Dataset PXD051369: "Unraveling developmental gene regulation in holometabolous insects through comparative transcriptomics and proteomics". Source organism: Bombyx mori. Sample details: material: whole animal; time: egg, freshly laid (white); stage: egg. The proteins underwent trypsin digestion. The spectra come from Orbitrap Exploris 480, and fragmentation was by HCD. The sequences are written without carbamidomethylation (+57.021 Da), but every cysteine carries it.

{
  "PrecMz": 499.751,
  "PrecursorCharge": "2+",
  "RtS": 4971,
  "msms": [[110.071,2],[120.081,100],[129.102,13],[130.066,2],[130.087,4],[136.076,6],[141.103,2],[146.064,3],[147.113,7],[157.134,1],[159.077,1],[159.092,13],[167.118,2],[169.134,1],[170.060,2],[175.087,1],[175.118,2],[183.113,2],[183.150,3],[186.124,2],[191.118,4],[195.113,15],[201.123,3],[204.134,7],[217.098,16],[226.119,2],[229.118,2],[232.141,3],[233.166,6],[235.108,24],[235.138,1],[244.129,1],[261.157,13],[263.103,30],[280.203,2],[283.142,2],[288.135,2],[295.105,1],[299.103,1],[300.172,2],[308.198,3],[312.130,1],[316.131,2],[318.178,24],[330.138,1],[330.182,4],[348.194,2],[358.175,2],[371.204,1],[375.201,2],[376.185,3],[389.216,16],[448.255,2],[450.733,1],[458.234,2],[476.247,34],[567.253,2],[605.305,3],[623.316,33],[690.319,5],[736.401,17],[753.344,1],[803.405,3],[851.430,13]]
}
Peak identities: 147.113: y1, 204.134: y2, 261.157: y3, 318.178: y4, 389.216: y5, 195.113: y5++, 476.247: y6, 623.316: y7, 736.401: y8, 851.430: y9, 263.103: b2, 376.185: b3, 129.102: y1-H2O, 130.087: y1-NH3, 186.124: y2-H2O, 244.129: y3-NH3, 458.234: y6-H2O, 605.305: y7-H2O, 358.175: b3-H2O, 235.108: a2, 348.194: a3, 159.077: internal SA, 201.123: internal DL-CO, 229.118: internal DL, 120.081: Imm-F
Ranking:
#1 FDLFSAGGGK | 99%
Molecular formula: C46H67N11O14 | Calculated monoisotopic mass: 997.4869 Da | Intensity explained: 76% | Cleavages seen: 9 of 9 | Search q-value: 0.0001 | Protein: Cholesterol side-chain cleavage enzyme, mitochondrial (CYP315A1, L0N747) | Protein positions: 51-60 | Residues whose order the peaks leave open: none